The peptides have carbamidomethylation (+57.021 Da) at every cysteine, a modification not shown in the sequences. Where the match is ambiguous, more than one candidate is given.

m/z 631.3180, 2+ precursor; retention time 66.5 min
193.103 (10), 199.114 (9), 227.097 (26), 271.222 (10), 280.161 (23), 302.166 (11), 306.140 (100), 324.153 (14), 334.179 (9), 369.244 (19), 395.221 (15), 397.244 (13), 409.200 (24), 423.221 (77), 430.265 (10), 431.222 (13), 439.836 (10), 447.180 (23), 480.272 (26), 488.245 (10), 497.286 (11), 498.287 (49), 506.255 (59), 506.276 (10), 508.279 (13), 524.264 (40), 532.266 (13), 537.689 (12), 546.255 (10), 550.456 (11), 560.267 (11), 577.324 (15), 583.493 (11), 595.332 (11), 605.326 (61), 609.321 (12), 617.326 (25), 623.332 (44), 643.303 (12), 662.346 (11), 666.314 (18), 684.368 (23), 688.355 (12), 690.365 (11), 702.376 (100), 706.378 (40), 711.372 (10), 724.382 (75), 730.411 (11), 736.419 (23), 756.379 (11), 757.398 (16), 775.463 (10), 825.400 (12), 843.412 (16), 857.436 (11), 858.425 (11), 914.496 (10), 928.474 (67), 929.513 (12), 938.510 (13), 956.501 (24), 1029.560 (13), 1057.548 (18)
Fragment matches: y2 306.140, y4 506.255, y5 605.326, y6 702.376, y8 928.474, b3 334.179, b4 431.222, b5 560.267, b7 756.379, b8 857.436, b9 956.501, b10 1057.548, y4-H2O 488.245, y6-H2O 684.368, b9-H2O 938.510, a10 1029.560, internal TVT 302.166, internal PEP 324.153, internal PVTV 397.244, internal PEPV 423.221, internal PVTVT 498.287, internal PEPVT 524.264, internal PEPVTV 623.332
Top hit: GYLPEPVTVTW
ID confidence: confident
PTMs: none
Formula: C61H88N12O17
Monoisotopic mass: 1260.6390 Da
Precursor error: -13.9 ppm
Intensity explained: 54%
Bond coverage: 8 of 10
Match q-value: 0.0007
Termini: one end was not made by the enzyme
Stretches of unproven order: G1-L3

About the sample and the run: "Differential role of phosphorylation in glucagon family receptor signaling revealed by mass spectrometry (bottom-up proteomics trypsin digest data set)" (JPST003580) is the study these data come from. Source organism: Homo sapiens. Recorded for this sample: strain: FreeStyle 293-F; material: cells; treatment: vehicle (DMSO); time: 10 min. Proteins were cut into peptides with trypsin.